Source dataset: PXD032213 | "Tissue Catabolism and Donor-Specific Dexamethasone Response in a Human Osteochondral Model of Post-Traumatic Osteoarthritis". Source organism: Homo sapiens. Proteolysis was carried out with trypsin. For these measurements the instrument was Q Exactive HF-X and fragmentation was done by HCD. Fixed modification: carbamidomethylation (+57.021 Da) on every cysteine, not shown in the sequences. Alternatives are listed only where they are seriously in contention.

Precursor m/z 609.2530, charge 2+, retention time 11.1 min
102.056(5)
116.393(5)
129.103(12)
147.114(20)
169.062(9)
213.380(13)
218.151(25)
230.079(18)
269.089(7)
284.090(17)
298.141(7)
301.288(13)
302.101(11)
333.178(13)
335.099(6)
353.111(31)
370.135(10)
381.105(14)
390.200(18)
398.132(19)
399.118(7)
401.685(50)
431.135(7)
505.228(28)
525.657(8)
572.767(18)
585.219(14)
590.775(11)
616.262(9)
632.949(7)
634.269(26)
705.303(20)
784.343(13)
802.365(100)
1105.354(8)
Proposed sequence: EGN[+0.9840]NPAEN[+0.9840]GDAK (prob. 95%)
PTMs: deamidation on N3 and deamidation on N8
Formula: C47H72N14O24
Precursor mass error: +5.8 ppm
Intensity explained: 72%
Protein's organism: Homo sapiens
Peak annotations: {"y1": 147.114, "y2": 218.151, "y3": 333.178, "y4": 390.200, "y5": 505.228, "y6": 634.269, "y7": 705.303, "y8": 802.365, "y8(2+)": 401.685, "b3": 302.101, "y1-H2O": 129.103, "y6-H2O": 616.262, "b2-H2O": 169.062, "b3-H2O": 284.090, "b4-H2O": 398.132, "b4-NH3": 399.118, "a1": 102.056, "int(N[+0.9840]N)": 230.079, "int(PAE)": 298.141, "int(PAEN[+0.9840]GD)": 585.219}